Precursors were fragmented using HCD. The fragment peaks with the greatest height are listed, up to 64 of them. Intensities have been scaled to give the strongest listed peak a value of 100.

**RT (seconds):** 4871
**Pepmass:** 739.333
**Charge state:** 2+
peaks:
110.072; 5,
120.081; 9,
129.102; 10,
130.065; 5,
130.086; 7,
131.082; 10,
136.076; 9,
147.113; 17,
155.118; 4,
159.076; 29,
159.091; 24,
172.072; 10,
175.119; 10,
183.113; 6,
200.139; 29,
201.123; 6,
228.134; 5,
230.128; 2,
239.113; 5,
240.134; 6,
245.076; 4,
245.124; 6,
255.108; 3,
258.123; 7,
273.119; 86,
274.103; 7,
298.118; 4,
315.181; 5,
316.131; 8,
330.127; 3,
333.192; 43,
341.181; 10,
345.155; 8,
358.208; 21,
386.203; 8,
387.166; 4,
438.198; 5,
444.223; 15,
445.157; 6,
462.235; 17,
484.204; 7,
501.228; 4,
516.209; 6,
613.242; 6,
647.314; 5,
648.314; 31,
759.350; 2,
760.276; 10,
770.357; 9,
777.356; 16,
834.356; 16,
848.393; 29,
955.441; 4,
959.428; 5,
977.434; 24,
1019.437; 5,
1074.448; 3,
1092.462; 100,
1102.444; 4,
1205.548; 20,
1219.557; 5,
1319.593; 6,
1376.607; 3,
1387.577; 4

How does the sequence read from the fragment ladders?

Since the precursor at m/z 739.333 has charge 2+, its neutral mass is 1476.651 Da.

In the y series, reading runs from the C-terminus and begins at water plus a proton (19.018):
y1 147.113: +128.095 = K
y2 333.192: +186.079 = W
y3 462.235: +129.043 = E
y4 648.314: +186.079 = W
y5 777.356: +129.042 = E
y6 848.393: +71.037 = A
y7 977.434: +129.041 = E
y8 1092.462: +115.028 = D
y9 1205.548: +113.086 = L/I
y10 1319.593: +114.045 = N
y11 1376.607: +57.014 = G
Beyond the last y ion, up to the whole peptide (MH+): 101.05 = T

With a proton (1.007) as the starting point, the b ladder from the N-terminus reads:
b2 159.076: +158.069 = a gap, perhaps A + S, or G + T
b3 273.119: +114.043 = N
b4 386.203: +113.084 = L/I
b5 501.228: +115.025 = D

The sequence assigned to this spectrum is TGNIDEAEWEWK, and its computed mass is 1476.652 Da. Caveat: nothing in these steps tells L from I.

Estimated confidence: 99%
Explained peaks: 147.113 [y1+] | 333.192 [y2+] | 462.235 [y3+] | 648.314 [y4+] | 777.356 [y5+] | 848.393 [y6+] | 977.434 [y7+] | 1092.462 [y8+] | 1205.548 [y9+] | 1319.593 [y10+] | 1376.607 [y11+] | 159.076 [b2+] | 273.119 [b3+] | 386.203 [b4+] | 501.228 [b5+] | 129.102 [y1-H2O+] | 130.086 [y1-NH3+] | 315.181 [y2-H2O+] | 444.223 [y3-H2O+] | 759.350 [y5-H2O+] | 959.428 [y7-H2O+] | 1074.448 [y8-H2O+] | 255.108 [b3-H2O+] | 484.204 [b5-NH3+] | 613.242 [b6-NH3+] | 131.082 [a2+] | 245.124 [a3+] | 358.208 [a4+] | 172.072 [int(GN)] | 200.139 [int(NI-CO)] | 228.134 [int(NI)] | 245.076 [int(DE)] | 298.118 [int(EW-H2O)] | 316.131 [int(EW)] | 330.127 [int(EAE)] | 387.166 [int(AEW)] | 445.157 [int(DEAE)] | 516.209 [int(EAEW)] | 159.091 [imm W]